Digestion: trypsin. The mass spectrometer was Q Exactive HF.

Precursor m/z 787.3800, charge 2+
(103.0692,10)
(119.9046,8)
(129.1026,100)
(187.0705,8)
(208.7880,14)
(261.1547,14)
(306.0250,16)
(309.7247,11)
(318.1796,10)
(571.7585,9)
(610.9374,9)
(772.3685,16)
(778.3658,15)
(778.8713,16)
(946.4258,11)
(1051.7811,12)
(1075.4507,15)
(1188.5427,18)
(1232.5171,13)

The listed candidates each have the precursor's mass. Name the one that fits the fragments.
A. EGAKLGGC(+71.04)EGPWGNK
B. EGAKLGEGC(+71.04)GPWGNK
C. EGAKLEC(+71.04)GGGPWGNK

The answer is C.

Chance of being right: 0.90
Peak annotations: 129.1026 = y1-H2O; 1188.5427 = y11; 778.8713 = precursor-NH3^2; 772.3685 = y8; 778.3658 = precursor-H2O^2; 1075.4507 = y10; 261.1547 = y2; 946.4258 = y9; 318.1796 = y3; 187.0705 = b2